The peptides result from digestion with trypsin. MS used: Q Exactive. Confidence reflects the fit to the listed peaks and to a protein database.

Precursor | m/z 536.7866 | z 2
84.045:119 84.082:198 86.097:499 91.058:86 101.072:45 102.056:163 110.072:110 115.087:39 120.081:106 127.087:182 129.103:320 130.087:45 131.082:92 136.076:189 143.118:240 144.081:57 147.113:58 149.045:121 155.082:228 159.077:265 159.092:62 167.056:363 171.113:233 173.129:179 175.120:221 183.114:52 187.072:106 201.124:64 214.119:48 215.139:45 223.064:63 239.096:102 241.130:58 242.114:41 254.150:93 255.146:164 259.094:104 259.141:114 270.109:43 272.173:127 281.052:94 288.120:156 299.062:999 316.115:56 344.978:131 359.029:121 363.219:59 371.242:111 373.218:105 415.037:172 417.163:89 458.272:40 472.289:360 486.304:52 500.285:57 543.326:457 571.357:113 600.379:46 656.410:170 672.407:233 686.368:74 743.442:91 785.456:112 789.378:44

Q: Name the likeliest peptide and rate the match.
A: TGEEIGITPR, 99%

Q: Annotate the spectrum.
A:
84.05,imm. E-H2O
86.10,imm. L/I
102.06,imm. E
131.08,a2
159.08,b2
175.12,y1
255.15,y2-NH3
270.11,b3-H2O
272.17,y2
288.12,b3
316.12,int GEE
373.22,y3
417.16,b4
486.30,y4
543.33,y5
656.41,y6
785.46,y7